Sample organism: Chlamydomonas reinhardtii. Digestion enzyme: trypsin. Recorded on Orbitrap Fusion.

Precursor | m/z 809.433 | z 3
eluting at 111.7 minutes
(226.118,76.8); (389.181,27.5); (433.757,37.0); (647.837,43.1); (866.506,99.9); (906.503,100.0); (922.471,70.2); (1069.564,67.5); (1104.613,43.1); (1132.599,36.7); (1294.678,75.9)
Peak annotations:
ion	m/z
PQ internal	226.12
PQY internal	389.18
y11^2+	647.84
y8	906.50
b8	922.47
y9	1069.56
a10	1104.61
b10	1132.60
y11	1294.68
ID: HDRDSVLVPIPQYPLYSASIR
How sure: 60%